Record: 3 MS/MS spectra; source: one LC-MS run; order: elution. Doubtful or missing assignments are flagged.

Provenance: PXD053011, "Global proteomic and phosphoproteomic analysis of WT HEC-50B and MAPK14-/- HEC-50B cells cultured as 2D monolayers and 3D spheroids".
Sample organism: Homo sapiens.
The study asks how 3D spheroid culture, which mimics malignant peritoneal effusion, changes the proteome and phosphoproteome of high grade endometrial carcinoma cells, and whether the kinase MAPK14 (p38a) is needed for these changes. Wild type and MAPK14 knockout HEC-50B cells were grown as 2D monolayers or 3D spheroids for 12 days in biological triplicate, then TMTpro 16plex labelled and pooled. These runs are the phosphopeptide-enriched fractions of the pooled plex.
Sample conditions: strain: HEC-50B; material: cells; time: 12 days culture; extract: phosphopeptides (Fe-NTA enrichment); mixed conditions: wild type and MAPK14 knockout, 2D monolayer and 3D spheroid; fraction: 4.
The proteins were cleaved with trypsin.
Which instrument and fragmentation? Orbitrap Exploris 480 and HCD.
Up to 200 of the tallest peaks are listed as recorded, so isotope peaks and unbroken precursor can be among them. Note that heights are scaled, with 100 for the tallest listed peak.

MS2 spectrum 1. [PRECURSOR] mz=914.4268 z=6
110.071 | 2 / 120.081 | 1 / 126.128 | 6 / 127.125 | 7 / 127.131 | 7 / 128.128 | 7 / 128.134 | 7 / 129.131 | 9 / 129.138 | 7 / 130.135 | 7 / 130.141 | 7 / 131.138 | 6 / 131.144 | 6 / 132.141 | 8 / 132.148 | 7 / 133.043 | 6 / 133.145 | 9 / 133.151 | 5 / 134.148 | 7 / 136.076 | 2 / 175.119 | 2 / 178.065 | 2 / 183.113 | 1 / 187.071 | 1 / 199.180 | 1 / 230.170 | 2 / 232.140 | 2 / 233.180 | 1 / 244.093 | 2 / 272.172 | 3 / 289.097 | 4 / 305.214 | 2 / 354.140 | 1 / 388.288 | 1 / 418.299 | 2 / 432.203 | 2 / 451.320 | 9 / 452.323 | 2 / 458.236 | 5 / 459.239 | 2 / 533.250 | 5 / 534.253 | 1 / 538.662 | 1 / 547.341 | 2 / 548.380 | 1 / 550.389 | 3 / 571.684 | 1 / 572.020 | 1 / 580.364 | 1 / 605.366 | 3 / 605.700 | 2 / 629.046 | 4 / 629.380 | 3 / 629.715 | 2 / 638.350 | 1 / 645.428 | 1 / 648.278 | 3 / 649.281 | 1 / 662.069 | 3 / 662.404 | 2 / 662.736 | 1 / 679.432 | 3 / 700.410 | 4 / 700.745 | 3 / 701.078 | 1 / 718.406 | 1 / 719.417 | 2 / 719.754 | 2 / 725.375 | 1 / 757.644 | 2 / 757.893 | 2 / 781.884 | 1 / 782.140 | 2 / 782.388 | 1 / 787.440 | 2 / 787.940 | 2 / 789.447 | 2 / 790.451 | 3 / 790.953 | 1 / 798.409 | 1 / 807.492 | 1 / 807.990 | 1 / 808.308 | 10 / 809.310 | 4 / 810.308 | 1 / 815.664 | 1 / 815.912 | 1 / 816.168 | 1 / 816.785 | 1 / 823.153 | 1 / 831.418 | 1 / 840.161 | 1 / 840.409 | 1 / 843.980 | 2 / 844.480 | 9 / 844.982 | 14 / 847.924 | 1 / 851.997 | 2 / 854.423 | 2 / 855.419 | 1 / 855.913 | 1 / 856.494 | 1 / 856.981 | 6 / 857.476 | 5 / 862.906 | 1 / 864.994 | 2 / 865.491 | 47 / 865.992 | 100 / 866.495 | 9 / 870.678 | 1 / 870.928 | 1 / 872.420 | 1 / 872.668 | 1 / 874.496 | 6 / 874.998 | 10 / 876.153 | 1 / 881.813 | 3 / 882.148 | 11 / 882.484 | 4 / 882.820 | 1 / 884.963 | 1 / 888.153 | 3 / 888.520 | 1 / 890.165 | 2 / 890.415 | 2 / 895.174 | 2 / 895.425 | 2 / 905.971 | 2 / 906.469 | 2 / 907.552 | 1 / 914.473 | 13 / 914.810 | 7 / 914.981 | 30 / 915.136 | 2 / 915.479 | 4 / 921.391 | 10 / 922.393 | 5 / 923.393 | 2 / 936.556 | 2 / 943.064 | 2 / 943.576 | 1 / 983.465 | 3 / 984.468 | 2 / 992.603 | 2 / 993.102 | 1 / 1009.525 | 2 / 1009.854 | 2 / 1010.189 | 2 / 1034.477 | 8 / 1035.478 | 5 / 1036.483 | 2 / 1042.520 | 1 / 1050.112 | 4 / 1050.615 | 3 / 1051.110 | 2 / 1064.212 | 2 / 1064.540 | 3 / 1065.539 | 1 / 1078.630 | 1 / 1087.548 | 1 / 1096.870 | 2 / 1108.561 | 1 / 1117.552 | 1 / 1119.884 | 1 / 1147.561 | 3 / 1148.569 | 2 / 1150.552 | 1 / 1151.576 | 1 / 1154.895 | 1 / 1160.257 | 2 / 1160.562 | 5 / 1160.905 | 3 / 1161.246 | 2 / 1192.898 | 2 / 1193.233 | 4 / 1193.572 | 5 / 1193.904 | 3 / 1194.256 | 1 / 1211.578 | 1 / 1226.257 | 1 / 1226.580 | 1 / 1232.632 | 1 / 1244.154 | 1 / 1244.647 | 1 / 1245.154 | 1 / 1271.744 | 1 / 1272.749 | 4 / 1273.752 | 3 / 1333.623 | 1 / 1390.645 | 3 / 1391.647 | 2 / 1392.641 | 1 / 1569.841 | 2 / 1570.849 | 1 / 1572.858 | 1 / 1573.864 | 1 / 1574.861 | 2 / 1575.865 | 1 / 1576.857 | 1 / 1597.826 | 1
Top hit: [+304.2071]-K[+304.2071]K[+304.2071]GEEEVTAVDGYETDHQDY[+79.9663]C[+57.0215]EVC[+57.0215]QQGGEIILC[+57.0215]DTC[+57.0215]PR, probability 0.30; or [+304.2071]-K[+304.2071]K[+304.2071]GEEEVTAVDGYET[+79.9663]DHQDYC[+57.0215]EVC[+57.0215]QQGGEIILC[+57.0215]DTC[+57.0215]PR, probability 0.30; or [+304.2071]-K[+304.2071]K[+304.2071]GEEEVTAVDGY[+79.9663]ETDHQDYC[+57.0215]EVC[+57.0215]QQGGEIILC[+57.0215]DTC[+57.0215]PR, probability 0.25
Precursor neutral mass: 5480.517 Da
Labelled peaks, taking the likeliest candidate:
110.071 → imm H
126.128 → reporter
127.125 → reporter
127.131 → reporter
128.128 → reporter
128.134 → reporter
129.131 → reporter
129.138 → reporter
130.135 → reporter
130.141 → reporter
131.138 → reporter
131.144 → reporter
132.141 → reporter
132.148 → reporter
133.043 → imm C(cam)
133.145 → reporter
133.151 → reporter
134.148 → reporter
136.076 → imm Y
175.119 → y1
272.172 → y2
305.214 → intact tag
432.203 → y3
533.250 → y4
534.253 → y4 iso1
538.662 → b6+++
571.684 → b7+++
572.020 → b7+++ iso1
605.366 → b8+++
605.700 → b8+++ iso1
629.046 → b9+++
629.380 → b9+++ iso1
629.715 → b9+++ iso2
648.278 → y5
649.281 → y5 iso1
662.069 → b10+++
662.404 → b10+++ iso1
662.736 → b10+++ iso2
700.410 → b11+++
700.745 → b11+++ iso1
701.078 → b11+++ iso2
719.417 → b12+++
719.754 → b12+++ iso1
807.492 → b6++
807.990 → b6++ iso1
808.308 → y6
809.310 → y6 iso1
810.308 → y6 iso2
816.785 → b14+++
907.552 → b8++
921.391 → y7
922.393 → y7 iso1
923.393 → y7 iso2
943.064 → b9++
992.603 → b10++
993.102 → b10++ iso1
1034.477 → y8
1035.478 → y8 iso1
1036.483 → y8 iso2
1050.112 → b11++
1050.615 → b11++ iso1
1051.110 → b11++ iso2
1078.630 → b12++
1147.561 → y9
1148.569 → y9 iso1
1192.898 → b22+++
1193.233 → b22+++ iso1
1193.572 → b22+++ iso2
1193.904 → b22+++ iso3
1333.623 → y11
1390.645 → y12
1391.647 → y12 iso1
1392.641 → y12 iso2

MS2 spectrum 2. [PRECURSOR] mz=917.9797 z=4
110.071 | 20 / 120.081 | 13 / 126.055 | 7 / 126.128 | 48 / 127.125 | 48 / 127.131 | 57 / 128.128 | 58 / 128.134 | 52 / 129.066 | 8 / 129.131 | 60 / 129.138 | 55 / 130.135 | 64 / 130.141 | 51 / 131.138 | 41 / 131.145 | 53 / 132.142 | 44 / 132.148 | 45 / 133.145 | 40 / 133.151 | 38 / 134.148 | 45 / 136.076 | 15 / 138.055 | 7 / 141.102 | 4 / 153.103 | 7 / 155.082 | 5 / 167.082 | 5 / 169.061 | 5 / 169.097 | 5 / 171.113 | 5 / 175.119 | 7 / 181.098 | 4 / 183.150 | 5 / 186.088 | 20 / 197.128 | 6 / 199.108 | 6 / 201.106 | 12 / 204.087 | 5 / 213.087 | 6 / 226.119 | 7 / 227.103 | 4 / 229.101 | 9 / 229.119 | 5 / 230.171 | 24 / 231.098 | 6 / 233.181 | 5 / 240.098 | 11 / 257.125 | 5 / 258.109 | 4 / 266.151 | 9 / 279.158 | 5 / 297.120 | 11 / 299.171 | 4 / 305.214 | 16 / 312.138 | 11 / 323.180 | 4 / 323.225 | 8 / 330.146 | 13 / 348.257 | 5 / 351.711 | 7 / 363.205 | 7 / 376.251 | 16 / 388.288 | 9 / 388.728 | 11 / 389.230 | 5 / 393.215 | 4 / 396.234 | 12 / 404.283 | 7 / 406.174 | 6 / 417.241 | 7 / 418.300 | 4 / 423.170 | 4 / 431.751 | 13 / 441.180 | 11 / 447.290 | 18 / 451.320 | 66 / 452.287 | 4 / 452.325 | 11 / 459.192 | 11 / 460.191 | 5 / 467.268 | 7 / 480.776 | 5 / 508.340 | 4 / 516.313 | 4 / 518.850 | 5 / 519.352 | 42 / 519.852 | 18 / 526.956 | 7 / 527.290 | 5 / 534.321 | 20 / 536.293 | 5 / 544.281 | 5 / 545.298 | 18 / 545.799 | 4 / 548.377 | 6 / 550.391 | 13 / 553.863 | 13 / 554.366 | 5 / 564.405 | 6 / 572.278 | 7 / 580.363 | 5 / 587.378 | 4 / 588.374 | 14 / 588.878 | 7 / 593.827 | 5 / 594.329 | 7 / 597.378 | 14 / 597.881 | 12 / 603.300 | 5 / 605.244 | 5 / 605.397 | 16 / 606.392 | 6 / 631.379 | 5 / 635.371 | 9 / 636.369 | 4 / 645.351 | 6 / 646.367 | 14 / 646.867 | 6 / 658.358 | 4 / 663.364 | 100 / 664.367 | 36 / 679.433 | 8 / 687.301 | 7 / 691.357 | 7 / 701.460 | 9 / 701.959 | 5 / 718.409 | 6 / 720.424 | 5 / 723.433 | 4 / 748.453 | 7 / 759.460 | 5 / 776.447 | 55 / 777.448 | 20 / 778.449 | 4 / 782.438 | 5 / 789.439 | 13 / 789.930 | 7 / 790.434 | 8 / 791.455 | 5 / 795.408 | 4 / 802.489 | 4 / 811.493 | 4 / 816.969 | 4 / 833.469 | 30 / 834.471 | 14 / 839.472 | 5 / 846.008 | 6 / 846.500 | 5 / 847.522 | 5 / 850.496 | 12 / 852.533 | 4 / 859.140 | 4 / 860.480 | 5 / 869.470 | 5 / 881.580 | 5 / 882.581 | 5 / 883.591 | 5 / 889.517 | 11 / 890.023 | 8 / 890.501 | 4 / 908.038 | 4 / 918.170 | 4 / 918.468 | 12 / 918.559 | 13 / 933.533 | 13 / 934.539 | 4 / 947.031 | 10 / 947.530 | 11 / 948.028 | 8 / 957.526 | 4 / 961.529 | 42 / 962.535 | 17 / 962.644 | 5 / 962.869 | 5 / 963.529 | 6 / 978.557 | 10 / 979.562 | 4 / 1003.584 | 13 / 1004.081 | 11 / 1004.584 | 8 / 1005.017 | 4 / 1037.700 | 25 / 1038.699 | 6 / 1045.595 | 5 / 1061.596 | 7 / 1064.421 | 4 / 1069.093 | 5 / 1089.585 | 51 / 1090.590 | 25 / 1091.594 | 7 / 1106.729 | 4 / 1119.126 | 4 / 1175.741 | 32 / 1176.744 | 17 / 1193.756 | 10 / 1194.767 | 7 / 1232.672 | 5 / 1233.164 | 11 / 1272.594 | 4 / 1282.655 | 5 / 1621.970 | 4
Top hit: [+304.2071]-AASELGQQPMTELDSSSDLISS[+79.9663]PGK[+304.2071]K[+304.2071], probability 0.98
Precursor neutral mass: 3667.890 Da
Labelled peaks:
126.128 → reporter
127.125 → reporter
127.131 → reporter
128.128 → reporter
128.134 → reporter
129.131 → reporter
129.138 → reporter
130.135 → reporter
130.141 → reporter
131.138 → reporter
131.145 → reporter
132.142 → reporter
132.148 → reporter
133.145 → reporter
133.151 → reporter
134.148 → reporter
155.082 → PG internal
171.113 → LG internal
186.088 → GQ internal
201.106 → PM-CO internal
213.087 → TE-H2O internal
226.119 → QP internal
229.101 → PM internal
229.119 → LD internal
231.098 → TE internal
257.125 → QQ internal
299.171 → LGQ internal
305.214 → intact tag
312.138 → PMT-H2O internal
330.146 → PMT internal
348.257 → a1
376.251 → b1
447.290 → b2
451.320 → y1
452.325 → y1 iso1
459.192 → PMTE internal
460.191 → PMTE internal iso1
516.313 → b3-H2O
519.352 → y4++
519.852 → y4++ iso1
534.321 → b3
553.863 → y5-H3PO4++
554.366 → y5-H3PO4++ iso1
572.278 → PMTEL internal
597.378 → y6-H3PO4++
597.881 → y6-H3PO4++ iso1
635.371 → a4
636.369 → a4 iso1
645.351 → b4-H2O
646.367 → y6++
646.867 → y6++ iso1
663.364 → b4
664.367 → b4 iso1
687.301 → PMTELD internal
748.453 → a5
776.447 → b5
777.448 → b5 iso1
778.449 → b5 iso2
811.493 → y10-H3PO4++
816.969 → y9++
833.469 → b6
834.471 → b6 iso1
860.480 → y10++
933.533 → a7
934.539 → a7 iso1
961.529 → b7
962.535 → b7 iso1
963.529 → b7 iso2
1005.017 → y13++
1037.700 → y4
1038.699 → y4 iso1
1061.596 → a8
1089.585 → b8
1090.590 → b8 iso1
1091.594 → b8 iso2
1193.756 → y6-H3PO4
1194.767 → y6-H3PO4 iso1
1621.970 → y10-H3PO4

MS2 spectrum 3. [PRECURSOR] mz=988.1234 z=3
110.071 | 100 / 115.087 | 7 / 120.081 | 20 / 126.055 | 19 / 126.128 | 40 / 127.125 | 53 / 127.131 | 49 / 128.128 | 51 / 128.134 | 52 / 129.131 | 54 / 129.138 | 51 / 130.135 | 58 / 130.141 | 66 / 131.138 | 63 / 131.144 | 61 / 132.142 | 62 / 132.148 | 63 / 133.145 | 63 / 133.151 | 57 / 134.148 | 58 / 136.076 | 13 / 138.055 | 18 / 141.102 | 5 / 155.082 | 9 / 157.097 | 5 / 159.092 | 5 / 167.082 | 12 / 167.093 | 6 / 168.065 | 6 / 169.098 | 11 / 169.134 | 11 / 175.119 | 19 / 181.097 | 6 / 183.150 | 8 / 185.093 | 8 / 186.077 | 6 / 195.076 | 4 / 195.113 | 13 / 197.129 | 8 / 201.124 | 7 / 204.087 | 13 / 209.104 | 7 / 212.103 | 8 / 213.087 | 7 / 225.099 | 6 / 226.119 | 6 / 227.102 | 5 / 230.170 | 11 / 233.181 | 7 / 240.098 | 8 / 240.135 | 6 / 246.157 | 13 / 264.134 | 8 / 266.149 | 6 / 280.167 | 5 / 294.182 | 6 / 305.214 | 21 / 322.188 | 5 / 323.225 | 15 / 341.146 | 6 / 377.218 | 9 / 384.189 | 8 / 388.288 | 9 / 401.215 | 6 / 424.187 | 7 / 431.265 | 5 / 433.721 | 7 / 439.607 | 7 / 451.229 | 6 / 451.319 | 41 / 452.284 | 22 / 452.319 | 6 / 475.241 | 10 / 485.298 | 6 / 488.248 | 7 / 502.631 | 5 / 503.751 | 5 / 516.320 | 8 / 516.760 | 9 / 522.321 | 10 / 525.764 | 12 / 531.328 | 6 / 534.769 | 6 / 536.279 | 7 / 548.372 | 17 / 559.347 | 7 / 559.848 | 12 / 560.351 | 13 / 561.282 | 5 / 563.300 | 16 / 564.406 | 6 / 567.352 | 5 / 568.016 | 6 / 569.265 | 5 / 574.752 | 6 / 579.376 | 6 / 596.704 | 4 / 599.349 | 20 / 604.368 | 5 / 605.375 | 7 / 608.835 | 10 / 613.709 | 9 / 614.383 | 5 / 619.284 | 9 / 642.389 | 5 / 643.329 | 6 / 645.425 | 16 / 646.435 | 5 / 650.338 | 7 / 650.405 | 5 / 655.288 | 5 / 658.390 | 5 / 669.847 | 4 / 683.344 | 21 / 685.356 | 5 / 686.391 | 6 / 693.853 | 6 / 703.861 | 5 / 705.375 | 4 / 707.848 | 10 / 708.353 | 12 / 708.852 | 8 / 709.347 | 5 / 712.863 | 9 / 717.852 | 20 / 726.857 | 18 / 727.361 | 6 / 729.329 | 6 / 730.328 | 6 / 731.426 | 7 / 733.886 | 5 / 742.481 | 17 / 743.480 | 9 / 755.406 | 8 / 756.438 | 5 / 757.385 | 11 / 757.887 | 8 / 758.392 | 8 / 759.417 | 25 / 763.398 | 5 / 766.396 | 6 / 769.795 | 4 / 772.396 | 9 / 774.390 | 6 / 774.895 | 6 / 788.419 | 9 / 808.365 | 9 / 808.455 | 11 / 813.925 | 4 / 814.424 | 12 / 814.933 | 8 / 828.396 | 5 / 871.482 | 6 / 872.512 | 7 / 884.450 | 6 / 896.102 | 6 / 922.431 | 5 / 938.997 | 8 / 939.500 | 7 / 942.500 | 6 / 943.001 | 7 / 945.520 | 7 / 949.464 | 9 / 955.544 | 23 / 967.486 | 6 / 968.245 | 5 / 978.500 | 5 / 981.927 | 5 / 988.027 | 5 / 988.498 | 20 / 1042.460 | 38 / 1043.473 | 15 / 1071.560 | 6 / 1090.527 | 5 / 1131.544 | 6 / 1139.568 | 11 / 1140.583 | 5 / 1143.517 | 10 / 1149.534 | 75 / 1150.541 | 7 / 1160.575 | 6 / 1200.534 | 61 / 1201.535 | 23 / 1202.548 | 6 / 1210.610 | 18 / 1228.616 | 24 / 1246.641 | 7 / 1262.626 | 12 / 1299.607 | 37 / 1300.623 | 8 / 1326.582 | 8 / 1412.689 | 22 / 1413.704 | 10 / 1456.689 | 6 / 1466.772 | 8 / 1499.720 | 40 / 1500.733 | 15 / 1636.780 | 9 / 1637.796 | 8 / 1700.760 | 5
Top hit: [+304.2071]-FFSS[+79.9663]ETTAAHSLVGTPYYMSPER, probability 0.65; or [+304.2071]-FFSSET[+79.9663]TAAHSLVGTPYYMSPER, probability 0.20; or [+304.2071]-FFS[+79.9663]SETTAAHSLVGTPYYMSPER, probability 0.05; or [+304.2071]-FFSSETT[+79.9663]AAHSLVGTPYYMSPER, probability 0.05
Precursor neutral mass: 2961.348 Da
Labelled peaks, taking the likeliest candidate:
110.071 → imm H
120.081 → imm F
126.128 → reporter
127.125 → reporter
127.131 → reporter
128.128 → reporter
128.134 → reporter
129.131 → reporter
129.138 → reporter
130.135 → reporter
130.141 → reporter
131.138 → reporter
131.144 → reporter
132.142 → reporter
132.148 → reporter
133.145 → reporter
133.151 → reporter
134.148 → reporter
136.076 → imm Y
175.119 → y1
305.214 → intact tag
384.189 → y3-NH3
401.215 → y3
424.187 → PYY internal
452.284 → b1
488.248 → y4
599.349 → b2
619.284 → y5
658.390 → a3
683.344 → b10-H3PO4++
686.391 → b3
726.857 → b11-H3PO4++
727.361 → b11-H3PO4++ iso1
755.406 → b4-H3PO4
884.450 → b5-H3PO4
1042.460 → y8
1143.517 → y9
1200.534 → y10
1201.535 → y10 iso1
1202.548 → y10 iso2
1228.616 → b9-H3PO4
1299.607 → y11
1326.582 → b9
1412.689 → y12
1413.704 → y12 iso1
1499.720 → y13
1500.733 → y13 iso1
1636.780 → y14
1637.796 → y14 iso1